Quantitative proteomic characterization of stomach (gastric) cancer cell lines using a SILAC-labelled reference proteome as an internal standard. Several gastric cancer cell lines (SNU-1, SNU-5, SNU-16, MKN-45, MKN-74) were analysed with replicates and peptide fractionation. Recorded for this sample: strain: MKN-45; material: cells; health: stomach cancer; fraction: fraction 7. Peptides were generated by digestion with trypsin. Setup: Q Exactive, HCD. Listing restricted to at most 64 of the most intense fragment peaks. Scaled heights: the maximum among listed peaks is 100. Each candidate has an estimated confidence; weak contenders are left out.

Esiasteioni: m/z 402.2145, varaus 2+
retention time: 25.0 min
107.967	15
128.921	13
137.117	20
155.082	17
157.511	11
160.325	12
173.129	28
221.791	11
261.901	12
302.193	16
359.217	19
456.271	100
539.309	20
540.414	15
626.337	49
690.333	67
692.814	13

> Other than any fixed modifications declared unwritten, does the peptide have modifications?
Yes - oxidation on M3 and a heavy SILAC label on K7.

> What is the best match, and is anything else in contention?
ISM[Oxidation]PGFK[Label:13C(6)15N(2)] (0.99)

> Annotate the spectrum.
{"y1-H2O": 137.117, "int PG": 155.082, "a2": 173.129, "y2": 302.193, "y3": 359.217, "y4": 456.271, "y5-CH4SO": 539.309, "y6-CH4SO": 626.337, "y6": 690.333}

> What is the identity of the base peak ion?
m/z 456.271 is assigned as y4, that is, the last 4 residues (PGFK), charge 1+.

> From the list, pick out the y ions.
y2, y3, y4 and y6.